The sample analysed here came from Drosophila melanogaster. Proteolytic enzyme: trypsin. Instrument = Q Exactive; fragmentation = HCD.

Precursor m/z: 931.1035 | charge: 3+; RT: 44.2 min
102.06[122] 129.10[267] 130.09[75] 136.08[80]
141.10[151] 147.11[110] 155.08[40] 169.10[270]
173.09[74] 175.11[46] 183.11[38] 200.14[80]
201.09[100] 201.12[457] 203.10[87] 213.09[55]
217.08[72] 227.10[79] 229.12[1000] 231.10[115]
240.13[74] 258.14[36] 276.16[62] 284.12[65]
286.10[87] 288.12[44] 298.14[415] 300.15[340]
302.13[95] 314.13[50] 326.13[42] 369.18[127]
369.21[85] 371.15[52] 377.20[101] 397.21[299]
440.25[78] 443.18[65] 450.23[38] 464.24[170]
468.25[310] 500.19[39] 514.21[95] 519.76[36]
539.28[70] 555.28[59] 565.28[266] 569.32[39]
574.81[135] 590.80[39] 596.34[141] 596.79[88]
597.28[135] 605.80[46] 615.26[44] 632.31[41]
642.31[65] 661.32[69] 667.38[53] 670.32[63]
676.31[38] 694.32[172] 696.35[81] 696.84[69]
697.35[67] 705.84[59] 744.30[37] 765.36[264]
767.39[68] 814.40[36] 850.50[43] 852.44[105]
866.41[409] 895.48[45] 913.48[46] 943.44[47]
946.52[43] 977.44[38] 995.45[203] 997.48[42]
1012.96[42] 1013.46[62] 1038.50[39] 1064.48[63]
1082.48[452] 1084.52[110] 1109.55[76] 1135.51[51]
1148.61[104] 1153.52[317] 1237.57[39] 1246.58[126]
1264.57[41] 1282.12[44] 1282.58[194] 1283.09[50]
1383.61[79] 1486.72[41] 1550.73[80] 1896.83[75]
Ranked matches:
- VEAPAEVAKPESEATEASETAETSTEK (99%)
Mods: none | Theoretical neutral mass: 2790.2931 Da | Error: -1.6 ppm | Organism: Drosophila melanogaster | Measured neutral mass: 2790.289 Da | Stretches of unproven order: V1-E2, P10-A14, T15-E16
Matched peaks: 229.12 b2 | 201.12 a2 | 1082.48 y10 | 298.14 internal EAP | 866.41 y8 | 300.15 b3 | 1153.52 y11 | 468.25 b5 | 397.21 b4 | 169.10 internal AP | 129.10 y1-H2O | 565.28 y5 | 765.36 y7 | 995.45 y9 | 694.32 y6 | 464.24 y4 | 141.10 internal AP-CO | 596.34 internal PAEVAK | 597.28 b6 | 369.18 internal EAPA | 1246.58 y24^2 | 102.06 immonium E | 231.10 internal TE | 147.11 y1 | 377.20 y3 | 201.09 internal EA | 514.21 internal PESEA | 302.13 internal EAT | 203.10 internal TE-CO | 369.21 a4 | 696.35 b7 | 200.14 internal AK | 1383.61 y13 | 227.10 internal PE | 440.25 a5 | 130.09 y1-NH3 | 1896.83 y18 | 173.09 internal AT | 240.13 internal APA | 217.08 internal ES | 767.39 b8 | 284.12 internal EAT-H2O | 443.18 internal PESE | 1064.48 y10-H2O | 276.16 y2 | 1013.46 y19^2 iso1 | 213.09 internal TE-H2O | 1135.51 y11-H2O | 314.13 internal PES | 288.12 internal SEA | 615.26 internal PESEAT | 1012.96 y19^2 | 155.08 internal AT-H2O | 1237.57 y24-H2O^2 | 676.31 y6-H2O | 977.44 y9-H2O | 450.23 b5-H2O | 258.14 y2-H2O